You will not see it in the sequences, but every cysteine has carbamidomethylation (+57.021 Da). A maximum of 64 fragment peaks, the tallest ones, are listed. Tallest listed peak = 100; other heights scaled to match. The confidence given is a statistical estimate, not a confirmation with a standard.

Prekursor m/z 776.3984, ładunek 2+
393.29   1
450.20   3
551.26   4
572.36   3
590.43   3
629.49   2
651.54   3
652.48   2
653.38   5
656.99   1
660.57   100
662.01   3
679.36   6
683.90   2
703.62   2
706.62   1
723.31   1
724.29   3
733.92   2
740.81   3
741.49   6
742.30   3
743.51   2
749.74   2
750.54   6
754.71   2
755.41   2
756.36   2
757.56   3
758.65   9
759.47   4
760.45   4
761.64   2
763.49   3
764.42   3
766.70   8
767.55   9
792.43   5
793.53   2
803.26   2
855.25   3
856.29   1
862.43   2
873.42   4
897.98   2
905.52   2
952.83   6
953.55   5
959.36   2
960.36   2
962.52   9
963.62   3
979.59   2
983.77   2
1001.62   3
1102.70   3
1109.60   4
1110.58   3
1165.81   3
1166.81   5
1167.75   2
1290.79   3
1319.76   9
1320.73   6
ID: TMPLFGLLQTGMDK 99%
Chemical formula: C69H114N16O20S2; Explained intensity: 60%; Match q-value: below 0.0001; Precursor neutral mass: 1550.782 Da; Order not fixed by the main ion series: T1-M2, P3-L4, D13-K14
Ion assignments: 660.57 y12²⁺ | 1319.76 y12 | 962.52 y9 | 767.55 prec-H2O²⁺ | 679.36 y6 | 1320.73 y12 iso1 | 792.43 y7 | 1109.60 y10 | 873.42 b8 | 551.26 y5 | 760.45 b7 | 963.62 y9 iso1 | 450.20 y4 | 590.43 b5 | 1290.79 b12 | 1110.58 y10 iso1 | 1001.62 b9 | 1102.70 b10 | 572.36 b5-H2O | 905.52 y8 | 629.49 b6-H2O | 793.53 y7 iso1 | 393.29 y3

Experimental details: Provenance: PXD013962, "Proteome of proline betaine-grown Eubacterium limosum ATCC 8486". This sample is of Eubacterium limosum origin. Digestion: trypsin. What were the spectra measured on? Orbitrap Fusion. Expect fragment mass errors of up to 0.5 m/z.